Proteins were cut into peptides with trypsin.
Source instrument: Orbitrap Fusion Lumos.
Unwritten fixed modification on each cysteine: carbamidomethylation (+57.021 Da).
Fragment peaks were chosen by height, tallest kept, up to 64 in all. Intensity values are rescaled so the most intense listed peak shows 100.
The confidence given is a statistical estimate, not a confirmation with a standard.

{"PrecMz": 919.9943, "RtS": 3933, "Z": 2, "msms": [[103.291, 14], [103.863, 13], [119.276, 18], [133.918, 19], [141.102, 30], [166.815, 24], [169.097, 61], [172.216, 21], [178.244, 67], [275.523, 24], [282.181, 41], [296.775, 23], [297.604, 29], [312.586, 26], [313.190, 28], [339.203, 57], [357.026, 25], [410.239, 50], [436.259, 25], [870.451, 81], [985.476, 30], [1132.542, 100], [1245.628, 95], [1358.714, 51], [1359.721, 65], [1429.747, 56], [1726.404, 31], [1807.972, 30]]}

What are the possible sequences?
APLQALIFDSIFNSFR
Chance of being right: 0.99

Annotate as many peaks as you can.
  1132.54 y9
  1245.63 y10
  870.45 y7
  1359.72 y11 isotope
  169.10 b2
  339.20 internal-PLQ
  1429.75 y12
  1358.71 y11
  410.24 b4
  282.18 b3
  141.10 a2
  985.48 y8

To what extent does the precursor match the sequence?
The calculated m/z comes out at 919.9936, for an error of +0.7 ppm.

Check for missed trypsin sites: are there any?
The peptide contains none.

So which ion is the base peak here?
The m/z 1132.542 peak is y9, meaning the last 9 residues (FDSIFNSFR), charge 1+.